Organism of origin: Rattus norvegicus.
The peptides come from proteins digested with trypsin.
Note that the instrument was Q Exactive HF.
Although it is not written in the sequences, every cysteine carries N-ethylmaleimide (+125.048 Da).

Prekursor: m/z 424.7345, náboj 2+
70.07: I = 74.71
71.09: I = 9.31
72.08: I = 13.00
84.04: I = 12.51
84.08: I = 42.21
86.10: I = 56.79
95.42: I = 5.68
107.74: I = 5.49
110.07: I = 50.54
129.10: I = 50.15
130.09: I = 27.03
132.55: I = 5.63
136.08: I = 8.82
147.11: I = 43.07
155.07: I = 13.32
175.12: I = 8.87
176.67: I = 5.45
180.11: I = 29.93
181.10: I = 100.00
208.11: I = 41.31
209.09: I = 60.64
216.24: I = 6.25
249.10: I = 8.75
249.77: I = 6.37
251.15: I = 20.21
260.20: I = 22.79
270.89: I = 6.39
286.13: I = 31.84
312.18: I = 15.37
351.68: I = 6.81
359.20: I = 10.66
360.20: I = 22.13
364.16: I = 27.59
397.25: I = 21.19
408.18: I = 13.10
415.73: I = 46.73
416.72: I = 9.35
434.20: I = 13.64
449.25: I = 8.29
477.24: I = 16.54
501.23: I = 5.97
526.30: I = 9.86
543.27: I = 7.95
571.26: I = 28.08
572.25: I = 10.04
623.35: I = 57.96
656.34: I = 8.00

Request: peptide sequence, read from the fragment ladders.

The precursor, m/z 424.7345 with charge state 2+, has neutral mass 847.454 Da.

y series read C-terminus first; origin at water plus a proton (19.018):
y1 147.11: +128.09 = K
y2 260.20: +113.09 = L/I
y3 397.25: +137.05 = H
y4 526.30: +129.05 = E
y5 623.35: +97.05 = P
Step from the final y ion to the whole peptide (MH+): 225.11 = a mass that would fit P + Q

These singly charged ions give only part of the sequence: {225.11}PEHLK. Any L could be I.

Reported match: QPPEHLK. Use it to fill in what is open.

225.11 Da is QP, whose residues add up to 225.111.
The peptide's calculated mass is 847.455 Da.

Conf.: confident
Peak assignments:
70.07: immonium P
84.04: immonium E-H2O
84.08: immonium K-NH3
86.10: immonium L/I
110.07: immonium H
129.10: y1-H2O
130.09: y1-NH3
147.11: y1
208.11: b2-H2O
209.09: b2-NH3
251.15: internal HL
260.20: y2
286.13: b5-H2O++
312.18: y5++
351.68: b6++
364.16: internal PEH
397.25: y3
415.73: prec-H2O++
434.20: b4-H2O
477.24: internal PEHL
526.30: y4
571.26: b5-H2O
572.25: b5-NH3
623.35: y5